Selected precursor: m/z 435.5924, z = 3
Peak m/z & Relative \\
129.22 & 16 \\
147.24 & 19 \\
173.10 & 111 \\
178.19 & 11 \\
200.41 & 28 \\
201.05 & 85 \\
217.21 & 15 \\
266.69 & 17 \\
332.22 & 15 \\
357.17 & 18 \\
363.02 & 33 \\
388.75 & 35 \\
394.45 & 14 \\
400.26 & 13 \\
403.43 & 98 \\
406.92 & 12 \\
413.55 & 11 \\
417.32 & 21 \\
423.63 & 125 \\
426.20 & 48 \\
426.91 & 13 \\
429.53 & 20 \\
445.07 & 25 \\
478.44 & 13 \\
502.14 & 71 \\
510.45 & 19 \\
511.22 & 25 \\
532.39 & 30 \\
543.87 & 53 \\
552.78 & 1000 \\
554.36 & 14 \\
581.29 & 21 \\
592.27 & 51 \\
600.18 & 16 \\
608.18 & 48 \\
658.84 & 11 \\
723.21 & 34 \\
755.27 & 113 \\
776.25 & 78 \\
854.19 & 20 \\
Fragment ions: y5 at 532.39, y7^2 at 388.75, y9^2 at 502.14, y10^2 at 552.78, b2 at 201.05, y10-H2O^2 at 543.87, b5-H2O at 511.22, b7-H2O at 755.27, a2 at 173.10
Candidate: SLTNIPFVTGKK [99%]
Theoretical neutral mass: 1303.7500 Da; Intensity explained: 63%; Backbone bonds with an ion: 4 of 11; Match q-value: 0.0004; From protein: Phosphoserine aminotransferase (serC, A0A2T5IN74); Protein positions: 292-303; Organism: Trichococcus patagoniensis

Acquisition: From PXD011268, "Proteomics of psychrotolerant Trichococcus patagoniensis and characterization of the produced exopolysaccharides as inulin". Sample from Trichococcus patagoniensis. Experimental condition: strain: DSM 18806T; material: cells; treatment: growth at 0 °C; extract: French press lysate, in-gel tryptic digest; fraction: gel slice c. The enzyme used for digestion was trypsin. Which instrument and fragmentation? LTQ Orbitrap and CID. Fragment m/z values are accurate only to about 0.5.